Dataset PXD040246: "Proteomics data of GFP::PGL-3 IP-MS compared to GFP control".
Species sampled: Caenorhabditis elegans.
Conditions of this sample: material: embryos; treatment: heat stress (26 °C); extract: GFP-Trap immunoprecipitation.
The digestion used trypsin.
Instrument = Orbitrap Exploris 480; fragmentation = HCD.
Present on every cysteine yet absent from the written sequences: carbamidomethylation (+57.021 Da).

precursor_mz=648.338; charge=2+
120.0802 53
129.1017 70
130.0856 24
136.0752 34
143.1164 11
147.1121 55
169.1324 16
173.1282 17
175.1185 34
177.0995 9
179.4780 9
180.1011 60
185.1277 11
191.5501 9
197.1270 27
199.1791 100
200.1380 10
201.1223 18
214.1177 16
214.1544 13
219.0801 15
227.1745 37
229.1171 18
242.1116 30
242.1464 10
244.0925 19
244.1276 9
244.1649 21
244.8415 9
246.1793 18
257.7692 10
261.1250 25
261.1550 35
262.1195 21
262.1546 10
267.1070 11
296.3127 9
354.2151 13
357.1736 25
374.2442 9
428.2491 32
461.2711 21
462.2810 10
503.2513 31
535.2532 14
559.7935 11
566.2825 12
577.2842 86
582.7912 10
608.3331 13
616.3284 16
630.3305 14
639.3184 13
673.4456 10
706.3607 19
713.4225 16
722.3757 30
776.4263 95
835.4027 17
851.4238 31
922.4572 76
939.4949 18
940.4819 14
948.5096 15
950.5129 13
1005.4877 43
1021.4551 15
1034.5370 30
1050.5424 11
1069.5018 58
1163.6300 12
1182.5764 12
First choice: LLM[Oxidation]AENFSINK, 99%
Theoretical neutral mass: 1294.6591 Da | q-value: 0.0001 | Organism: Caenorhabditis elegans | Neutral mass: 1294.661 Da
Fragment matches:
- 120.0802: imm. F
- 129.1017: y1-18
- 130.0856: y1-17
- 147.1121: y1
- 199.1791: a2
- 227.1745: b2
- 244.1276: y2-17
- 261.1550: y2
- 374.2442: y3
- 461.2711: y4
- 503.2513: y9-64^2
- 535.2532: y9^2
- 582.7912: y10-18^2
- 608.3331: y5
- 722.3757: y6
- 835.4027: b7
- 851.4238: y7
- 922.4572: y8
- 1069.5018: y9
- 1182.5764: y10